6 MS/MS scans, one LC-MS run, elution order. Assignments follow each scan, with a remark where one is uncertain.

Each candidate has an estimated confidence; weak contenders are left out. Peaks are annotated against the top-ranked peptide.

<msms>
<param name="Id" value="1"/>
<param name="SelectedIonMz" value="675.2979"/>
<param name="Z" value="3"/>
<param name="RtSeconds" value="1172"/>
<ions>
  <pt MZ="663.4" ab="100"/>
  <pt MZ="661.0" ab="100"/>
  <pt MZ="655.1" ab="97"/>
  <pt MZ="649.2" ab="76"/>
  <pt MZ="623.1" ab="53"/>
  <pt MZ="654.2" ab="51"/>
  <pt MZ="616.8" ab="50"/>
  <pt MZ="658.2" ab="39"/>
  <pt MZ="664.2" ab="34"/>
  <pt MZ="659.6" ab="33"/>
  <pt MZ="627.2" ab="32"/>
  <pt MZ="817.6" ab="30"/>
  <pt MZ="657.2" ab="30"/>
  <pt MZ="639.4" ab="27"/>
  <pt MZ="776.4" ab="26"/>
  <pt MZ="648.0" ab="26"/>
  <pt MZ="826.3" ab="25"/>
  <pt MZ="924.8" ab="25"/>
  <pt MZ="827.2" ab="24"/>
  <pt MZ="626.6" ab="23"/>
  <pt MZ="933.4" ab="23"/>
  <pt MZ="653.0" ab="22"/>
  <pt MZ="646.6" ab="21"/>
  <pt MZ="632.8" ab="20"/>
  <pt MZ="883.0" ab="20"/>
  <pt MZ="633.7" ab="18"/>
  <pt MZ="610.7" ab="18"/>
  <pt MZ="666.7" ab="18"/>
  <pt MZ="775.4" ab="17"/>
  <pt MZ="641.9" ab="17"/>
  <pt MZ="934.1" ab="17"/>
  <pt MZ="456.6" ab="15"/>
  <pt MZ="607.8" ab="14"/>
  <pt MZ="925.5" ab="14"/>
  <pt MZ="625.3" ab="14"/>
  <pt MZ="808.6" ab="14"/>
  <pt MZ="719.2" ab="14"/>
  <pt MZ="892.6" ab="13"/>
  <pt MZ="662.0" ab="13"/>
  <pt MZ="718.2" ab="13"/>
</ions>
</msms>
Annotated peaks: [(775.4, "y6"), (632.8, "y10++"), (661.0, "y11++ +G"), (718.2, "y12++ +D"), (826.3, "y14++ +TD"), (883.0, "y15++ +I"), (933.4, "y16++ +T"), (625.3, "b12++"), (808.6, "b15++ +PLR")]
Suggested sequence: SATITDDGESPHPLRDM(ox)K with a calcium ion in place of two protons (+37.947 Da); the site is not settled
Est. probability: 90%
Other possibilities: none
Organism: Trypanosoma brucei

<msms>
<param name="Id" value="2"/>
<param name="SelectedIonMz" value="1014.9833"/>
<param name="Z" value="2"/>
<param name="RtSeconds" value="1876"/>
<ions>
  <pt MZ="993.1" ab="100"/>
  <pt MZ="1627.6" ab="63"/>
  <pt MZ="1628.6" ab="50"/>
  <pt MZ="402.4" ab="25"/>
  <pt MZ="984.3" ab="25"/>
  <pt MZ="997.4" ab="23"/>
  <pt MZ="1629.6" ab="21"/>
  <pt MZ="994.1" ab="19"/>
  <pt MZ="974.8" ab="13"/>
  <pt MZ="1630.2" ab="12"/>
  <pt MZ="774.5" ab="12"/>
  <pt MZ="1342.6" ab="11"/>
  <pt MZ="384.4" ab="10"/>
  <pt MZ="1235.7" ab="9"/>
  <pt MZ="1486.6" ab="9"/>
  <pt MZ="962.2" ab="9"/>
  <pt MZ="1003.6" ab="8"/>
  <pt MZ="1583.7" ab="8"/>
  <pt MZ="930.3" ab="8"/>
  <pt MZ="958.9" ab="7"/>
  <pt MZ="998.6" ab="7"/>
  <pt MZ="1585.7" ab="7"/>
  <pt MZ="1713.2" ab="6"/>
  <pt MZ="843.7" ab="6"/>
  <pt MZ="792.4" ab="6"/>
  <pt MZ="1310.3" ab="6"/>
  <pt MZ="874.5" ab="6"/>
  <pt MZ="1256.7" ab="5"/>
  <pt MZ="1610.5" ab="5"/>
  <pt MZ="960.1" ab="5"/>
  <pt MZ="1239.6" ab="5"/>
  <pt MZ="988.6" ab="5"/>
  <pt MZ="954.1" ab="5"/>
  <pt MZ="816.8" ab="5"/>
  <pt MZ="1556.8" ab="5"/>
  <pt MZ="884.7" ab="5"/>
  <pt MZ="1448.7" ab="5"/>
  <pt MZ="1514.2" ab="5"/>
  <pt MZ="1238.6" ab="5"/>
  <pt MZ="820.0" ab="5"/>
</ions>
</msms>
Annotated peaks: no assignments
Suggested sequence: no confident match

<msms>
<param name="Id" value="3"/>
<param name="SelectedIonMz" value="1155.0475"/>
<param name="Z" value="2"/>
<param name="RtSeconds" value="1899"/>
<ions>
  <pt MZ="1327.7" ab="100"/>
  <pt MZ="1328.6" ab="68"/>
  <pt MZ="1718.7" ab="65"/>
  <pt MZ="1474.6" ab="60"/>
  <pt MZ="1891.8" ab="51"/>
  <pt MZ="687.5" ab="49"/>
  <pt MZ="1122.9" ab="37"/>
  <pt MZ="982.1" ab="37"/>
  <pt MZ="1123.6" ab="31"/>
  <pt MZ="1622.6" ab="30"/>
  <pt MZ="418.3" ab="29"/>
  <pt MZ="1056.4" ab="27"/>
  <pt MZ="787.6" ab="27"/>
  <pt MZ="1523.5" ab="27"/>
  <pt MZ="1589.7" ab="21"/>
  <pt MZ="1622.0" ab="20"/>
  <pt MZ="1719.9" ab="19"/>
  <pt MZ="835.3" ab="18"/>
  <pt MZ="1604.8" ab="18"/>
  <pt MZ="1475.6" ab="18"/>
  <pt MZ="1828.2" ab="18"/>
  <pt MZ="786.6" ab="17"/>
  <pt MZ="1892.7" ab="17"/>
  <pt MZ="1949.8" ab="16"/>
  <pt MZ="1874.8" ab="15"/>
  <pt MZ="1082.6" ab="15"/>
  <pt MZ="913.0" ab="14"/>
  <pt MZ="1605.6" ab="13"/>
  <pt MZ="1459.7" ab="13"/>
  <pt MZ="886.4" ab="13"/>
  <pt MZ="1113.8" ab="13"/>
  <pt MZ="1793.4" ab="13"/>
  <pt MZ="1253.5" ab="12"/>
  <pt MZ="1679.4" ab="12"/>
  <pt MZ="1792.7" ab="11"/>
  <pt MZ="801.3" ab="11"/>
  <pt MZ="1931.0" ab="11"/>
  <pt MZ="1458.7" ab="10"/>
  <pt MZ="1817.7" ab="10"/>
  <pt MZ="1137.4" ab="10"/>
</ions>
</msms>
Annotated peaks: [(418.3, "y4"), (687.5, "y7 +GLV"), (1327.7, "y13"), (1474.6, "y14 +M(ox)"), (1589.7, "y15 +D"), (1718.7, "y16 +E"), (835.3, "b7"), (1253.5, "b10 +M(ox)PC(pam)"), (1523.5, "b13 +GNV"), (1622.6, "b14 +V"), (1792.7, "b16 +GL"), (1891.8, "b17 +V"), (1604.8, "b14-H2O"), (1874.8, "b17-NH3"), (786.6, "y8 or y15-H2O++"), (1328.6, "y13 isotope"), (1475.6, "y14 isotope"), (1719.9, "y16 isotope"), (1892.7, "b17 isotope")]
Suggested sequence: YQEAVEDM(ox)PC(pam)GNVVGLVGVDK
Est. probability: 75%
Other possibilities: none

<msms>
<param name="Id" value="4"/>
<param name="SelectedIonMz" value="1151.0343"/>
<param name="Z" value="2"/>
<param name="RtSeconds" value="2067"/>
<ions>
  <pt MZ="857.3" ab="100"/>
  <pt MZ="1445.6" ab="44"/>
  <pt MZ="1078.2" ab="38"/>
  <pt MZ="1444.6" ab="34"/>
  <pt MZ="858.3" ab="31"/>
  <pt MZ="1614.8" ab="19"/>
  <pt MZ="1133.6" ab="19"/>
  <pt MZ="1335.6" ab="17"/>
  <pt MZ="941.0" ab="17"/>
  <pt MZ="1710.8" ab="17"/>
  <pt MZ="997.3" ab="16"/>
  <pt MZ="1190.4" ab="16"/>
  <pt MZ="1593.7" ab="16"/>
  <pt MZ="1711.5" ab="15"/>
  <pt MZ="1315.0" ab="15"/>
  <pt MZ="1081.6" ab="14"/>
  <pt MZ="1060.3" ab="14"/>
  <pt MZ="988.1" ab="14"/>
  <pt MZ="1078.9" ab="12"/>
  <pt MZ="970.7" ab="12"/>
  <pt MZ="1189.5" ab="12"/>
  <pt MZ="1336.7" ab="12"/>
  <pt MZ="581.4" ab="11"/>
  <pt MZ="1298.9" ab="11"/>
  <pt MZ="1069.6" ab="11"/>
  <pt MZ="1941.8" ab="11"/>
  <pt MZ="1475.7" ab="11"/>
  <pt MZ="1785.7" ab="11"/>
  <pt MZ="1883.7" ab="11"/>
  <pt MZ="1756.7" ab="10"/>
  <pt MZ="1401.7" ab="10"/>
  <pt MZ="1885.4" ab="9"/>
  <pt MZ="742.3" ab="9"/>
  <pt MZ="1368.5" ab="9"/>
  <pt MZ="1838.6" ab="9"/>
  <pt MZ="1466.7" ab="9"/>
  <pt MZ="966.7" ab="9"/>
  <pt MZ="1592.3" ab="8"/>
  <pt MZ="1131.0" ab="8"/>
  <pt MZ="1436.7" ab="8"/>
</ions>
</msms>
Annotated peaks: [(1444.6, "y14"), (1710.8, "y16 +ED(na)"), (941.0, "y18++ +AV"), (1069.6, "y20++ +QE"), (857.3, "b7"), (1883.7, "b17"), (1756.7, "a16"), (858.3, "b7 isotope")]
Suggested sequence: YQEAVEDMPC(cam)GNVVGLVGVDK and a sodium ion in place of a proton (+21.982 Da), position not fixed by the fragments
Est. probability: 40%
Other possibilities: none

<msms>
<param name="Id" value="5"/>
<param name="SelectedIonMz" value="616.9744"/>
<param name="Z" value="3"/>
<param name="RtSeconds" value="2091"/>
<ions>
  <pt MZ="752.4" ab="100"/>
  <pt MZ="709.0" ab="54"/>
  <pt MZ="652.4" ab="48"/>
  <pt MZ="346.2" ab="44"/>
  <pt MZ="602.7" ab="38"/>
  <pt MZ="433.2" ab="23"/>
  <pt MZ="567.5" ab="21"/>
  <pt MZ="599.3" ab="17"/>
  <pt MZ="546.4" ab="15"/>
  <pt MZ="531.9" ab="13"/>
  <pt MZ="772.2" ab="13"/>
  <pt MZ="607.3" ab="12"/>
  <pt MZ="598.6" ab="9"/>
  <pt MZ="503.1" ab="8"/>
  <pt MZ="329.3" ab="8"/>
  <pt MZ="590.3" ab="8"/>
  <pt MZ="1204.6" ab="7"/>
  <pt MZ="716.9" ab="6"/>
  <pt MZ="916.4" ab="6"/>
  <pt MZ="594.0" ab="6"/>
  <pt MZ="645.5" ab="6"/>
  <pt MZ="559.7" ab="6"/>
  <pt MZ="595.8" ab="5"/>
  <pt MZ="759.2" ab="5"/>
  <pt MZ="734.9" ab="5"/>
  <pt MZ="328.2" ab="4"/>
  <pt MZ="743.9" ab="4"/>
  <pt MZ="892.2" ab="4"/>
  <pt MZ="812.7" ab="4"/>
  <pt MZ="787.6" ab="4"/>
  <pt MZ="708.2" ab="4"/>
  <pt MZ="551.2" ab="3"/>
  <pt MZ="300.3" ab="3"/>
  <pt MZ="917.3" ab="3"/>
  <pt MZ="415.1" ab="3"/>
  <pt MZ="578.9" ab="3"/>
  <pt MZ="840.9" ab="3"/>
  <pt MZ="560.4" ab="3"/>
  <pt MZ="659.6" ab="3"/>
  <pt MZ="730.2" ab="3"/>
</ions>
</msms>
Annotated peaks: [(346.2, "y3 +GNR"), (433.2, "y4 +S"), (546.4, "y5 +L"), (645.5, "y6 +V"), (787.6, "y8 +AA"), (531.9, "b9++"), (567.5, "b10++ +A"), (1204.6, "b11 +A"), (602.7, "b11++"), (652.4, "b12++ +V"), (709.0, "b13++ +L"), (752.4, "b14++ +S"), (328.2, "y3-H2O"), (329.3, "y3-NH3"), (594.0, "b11-H2O++"), (772.2, "b15-H2O++")]
Suggested sequence: C(pam)INDNNFVAAAVLSGNR
Est. probability: 30%
Other possibilities: none

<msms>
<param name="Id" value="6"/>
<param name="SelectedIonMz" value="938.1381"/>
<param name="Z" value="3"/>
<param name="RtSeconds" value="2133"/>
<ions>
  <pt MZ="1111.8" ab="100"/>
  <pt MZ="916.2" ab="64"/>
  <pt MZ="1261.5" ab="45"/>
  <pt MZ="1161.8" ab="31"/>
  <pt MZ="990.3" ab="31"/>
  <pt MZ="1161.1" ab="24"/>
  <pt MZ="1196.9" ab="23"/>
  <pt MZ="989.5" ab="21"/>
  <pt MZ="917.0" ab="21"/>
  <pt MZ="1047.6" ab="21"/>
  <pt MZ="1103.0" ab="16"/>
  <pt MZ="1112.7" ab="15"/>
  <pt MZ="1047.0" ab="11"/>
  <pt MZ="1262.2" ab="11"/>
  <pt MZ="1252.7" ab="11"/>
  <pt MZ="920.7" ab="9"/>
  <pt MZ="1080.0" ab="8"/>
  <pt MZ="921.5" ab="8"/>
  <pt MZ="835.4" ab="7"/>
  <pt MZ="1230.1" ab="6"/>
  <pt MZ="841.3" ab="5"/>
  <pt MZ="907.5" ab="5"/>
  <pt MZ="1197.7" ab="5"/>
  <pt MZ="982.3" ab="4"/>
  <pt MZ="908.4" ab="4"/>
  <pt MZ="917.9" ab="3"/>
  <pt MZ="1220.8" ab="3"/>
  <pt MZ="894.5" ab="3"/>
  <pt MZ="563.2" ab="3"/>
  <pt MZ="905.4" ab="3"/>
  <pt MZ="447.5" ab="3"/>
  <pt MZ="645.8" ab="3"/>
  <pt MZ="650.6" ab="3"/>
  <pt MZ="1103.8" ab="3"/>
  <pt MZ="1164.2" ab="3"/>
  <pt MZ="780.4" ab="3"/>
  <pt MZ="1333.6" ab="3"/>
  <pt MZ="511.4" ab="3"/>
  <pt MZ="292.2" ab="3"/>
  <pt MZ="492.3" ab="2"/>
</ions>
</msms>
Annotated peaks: [(645.8, "y12++"), (780.4, "y15++ +GNV"), (916.2, "y17++ +PC(pam)"), (989.5, "y18++ +M(ox)"), (1047.0, "y19++ +D"), (1111.8, "y20++ +E"), (1161.1, "y21++ +V"), (1196.9, "y22++ +A"), (1261.5, "y23++ +E"), (841.3, "y23+++"), (292.2, "b2 +YQ"), (492.3, "b4 +EA"), (835.4, "b7 +VED"), (982.3, "b8 +M(ox)"), (1333.6, "b24++"), (563.2, "a5"), (1103.0, "y20-H2O++ or y20-NH3++")]
Suggested sequence: YQEAVEDM(ox)PC(pam)GNVVGLVGVDKYIVK
Est. probability: 70%
Other possibilities: none

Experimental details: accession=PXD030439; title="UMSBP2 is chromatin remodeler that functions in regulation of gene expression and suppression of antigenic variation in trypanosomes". The sample is from Trypanosoma brucei. Experimental condition: material: cell lysate; treatment: affinity pull-down with TbUMSBP2 bait; extract: high-salt eluate, SDS-PAGE gel band, tryptic digest. Proteolysis: trypsin. Mass spectrometer LTQ Orbitrap, fragmentation CID. Low-resolution MS/MS; allow 0.5 m/z on fragment masses.